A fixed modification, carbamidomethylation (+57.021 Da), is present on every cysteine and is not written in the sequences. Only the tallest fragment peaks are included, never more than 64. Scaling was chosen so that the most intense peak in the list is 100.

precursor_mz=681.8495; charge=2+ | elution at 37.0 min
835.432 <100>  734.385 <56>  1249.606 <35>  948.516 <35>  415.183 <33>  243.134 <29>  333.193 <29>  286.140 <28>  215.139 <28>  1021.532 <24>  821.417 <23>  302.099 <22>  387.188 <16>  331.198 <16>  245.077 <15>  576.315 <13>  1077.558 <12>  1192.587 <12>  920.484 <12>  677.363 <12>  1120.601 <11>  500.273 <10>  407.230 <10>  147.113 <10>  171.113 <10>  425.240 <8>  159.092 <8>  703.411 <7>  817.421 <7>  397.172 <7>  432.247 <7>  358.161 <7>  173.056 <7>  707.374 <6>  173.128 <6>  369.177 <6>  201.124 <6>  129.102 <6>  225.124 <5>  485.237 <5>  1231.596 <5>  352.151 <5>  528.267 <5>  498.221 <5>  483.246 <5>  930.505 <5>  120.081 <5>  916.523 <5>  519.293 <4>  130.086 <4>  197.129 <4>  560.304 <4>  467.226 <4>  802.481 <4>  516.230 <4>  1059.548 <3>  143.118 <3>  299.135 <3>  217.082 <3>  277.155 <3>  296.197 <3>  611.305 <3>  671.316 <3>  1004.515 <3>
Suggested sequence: IGDELTGTGSVWK
P(correct): 99%
Mods: none
Formula: C60H95N15O21
Error: +1.3 ppm
Matched intensity: 74%
Cleavages seen: 11 of 12
Specificity: one end was not made by the enzyme
Order taken from the database: S10-V11
Fragment ions: 147.11 = y1; 333.19 = y2; 519.29 = y4; 576.32 = y5; 677.36 = y6; 734.39 = y7; 835.43 = y8; 948.52 = y9; 1077.56 = y10; 1192.59 = y11; 1249.61 = y12; 171.11 = b2; 286.14 = b3; 415.18 = b4; 528.27 = b5; 129.10 = y1-H2O; 130.09 = y1-NH3; 817.42 = y8-H2O; 930.51 = y9-H2O; 1059.55 = y10-H2O; 1231.60 = y12-H2O; 397.17 = b4-H2O; 611.31 = b6-H2O; 143.12 = a2; 387.19 = a4; 500.27 = a5; 173.06 = GD internal; 197.13 = LT-H2O internal; 215.14 = LT internal; 217.08 = DE-CO internal; 225.12 = EL-H2O internal; 243.13 = EL internal; 245.08 = DE internal; 302.10 = GDE internal; 358.16 = DEL internal; 159.09 = imm. W

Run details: Source organism: Prevotella intermedia ATCC 25611 = DSM 20706. Sample conditions: strain: ATCC 25611. enzyme=trypsin. Spectra from Orbitrap Fusion Lumos.